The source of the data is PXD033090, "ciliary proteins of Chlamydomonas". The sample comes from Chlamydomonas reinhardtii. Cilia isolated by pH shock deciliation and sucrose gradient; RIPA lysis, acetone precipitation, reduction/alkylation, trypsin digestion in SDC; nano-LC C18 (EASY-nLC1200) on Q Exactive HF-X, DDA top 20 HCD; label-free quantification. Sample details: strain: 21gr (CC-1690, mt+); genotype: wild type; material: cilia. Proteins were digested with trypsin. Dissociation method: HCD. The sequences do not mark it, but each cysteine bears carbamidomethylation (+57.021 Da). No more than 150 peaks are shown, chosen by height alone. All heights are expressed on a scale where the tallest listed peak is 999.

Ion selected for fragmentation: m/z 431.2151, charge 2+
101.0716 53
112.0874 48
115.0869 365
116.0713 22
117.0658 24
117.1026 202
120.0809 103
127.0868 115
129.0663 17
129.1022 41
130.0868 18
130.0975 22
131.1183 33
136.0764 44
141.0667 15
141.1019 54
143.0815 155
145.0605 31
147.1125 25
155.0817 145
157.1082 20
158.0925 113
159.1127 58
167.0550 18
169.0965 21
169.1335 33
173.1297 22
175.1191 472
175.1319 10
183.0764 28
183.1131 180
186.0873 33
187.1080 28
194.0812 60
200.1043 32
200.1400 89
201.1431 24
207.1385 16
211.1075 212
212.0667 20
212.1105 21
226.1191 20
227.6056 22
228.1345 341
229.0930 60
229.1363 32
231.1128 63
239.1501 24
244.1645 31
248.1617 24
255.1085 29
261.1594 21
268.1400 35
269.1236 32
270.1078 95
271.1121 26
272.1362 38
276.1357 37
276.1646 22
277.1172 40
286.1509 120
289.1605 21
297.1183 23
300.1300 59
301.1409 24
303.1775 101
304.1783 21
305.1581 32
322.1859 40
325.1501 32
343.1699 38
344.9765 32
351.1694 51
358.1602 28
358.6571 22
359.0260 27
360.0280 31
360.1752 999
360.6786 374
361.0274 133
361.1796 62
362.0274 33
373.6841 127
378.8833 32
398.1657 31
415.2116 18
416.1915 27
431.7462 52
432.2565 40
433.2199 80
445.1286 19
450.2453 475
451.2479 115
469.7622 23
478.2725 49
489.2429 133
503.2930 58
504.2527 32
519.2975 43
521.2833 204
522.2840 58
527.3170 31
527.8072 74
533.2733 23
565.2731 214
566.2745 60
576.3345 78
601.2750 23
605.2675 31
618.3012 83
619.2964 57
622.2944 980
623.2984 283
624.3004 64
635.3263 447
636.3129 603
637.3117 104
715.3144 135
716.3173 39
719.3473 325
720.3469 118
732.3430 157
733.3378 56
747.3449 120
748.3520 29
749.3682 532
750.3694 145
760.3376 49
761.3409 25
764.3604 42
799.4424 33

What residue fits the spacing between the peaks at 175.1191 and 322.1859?
Gap: 147.0668 | Match: phenylalanine (F) | Residue mass: 147.0684

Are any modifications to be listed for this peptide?
No, none.

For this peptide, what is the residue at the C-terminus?
The residue is arginine (R).

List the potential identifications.
AAPGDQFR
Probability: 99%

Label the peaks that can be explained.
175.1191 = y1 | 322.1859 = y2 | 450.2453 = y3 | 565.2731 = y4 | 622.2944 = y5 | 719.3473 = y6 | 360.1752 = y6^2 | 143.0815 = b2 | 157.1082 = y1-H2O | 158.0925 = y1-NH3 | 304.1783 = y2-H2O | 305.1581 = y2-NH3 | 433.2199 = y3-NH3 | 605.2675 = y5-NH3 | 351.1694 = y6-H2O^2 | 115.0869 = a2 | 127.0868 = internal PG-CO | 141.1019 = internal AP-CO | 155.0817 = internal PG | 169.0965 = internal AP | 226.1191 = internal APG | 270.1078 = internal PGD | 276.1357 = internal QF | 398.1657 = internal PGDQ | 101.0716 = Imm-Q | 112.0874 = Imm-R-NH3 | 120.0809 = Imm-F | 271.1121 = internal PGD M+1 | 360.6786 = y6^2 M+1 | 361.1796 = y6^2 M+2 | 451.2479 = y3 M+1 | 566.2745 = y4 M+1 | 623.2984 = y5 M+1 | 624.3004 = y5 M+2 | 720.3469 = y6 M+1

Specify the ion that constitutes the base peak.
The signal at m/z 360.1752 is annotated y6^2: the last 6 residues (PGDQFR), charge 2+.

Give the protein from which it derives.
VWFA domain-containing protein (CHLRE_08g364300v5, A0A2K3DGS4), residues 175 to 182.

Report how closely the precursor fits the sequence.
Calc. m/z 431.2143, error +1.8 ppm.

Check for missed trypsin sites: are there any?
No, none.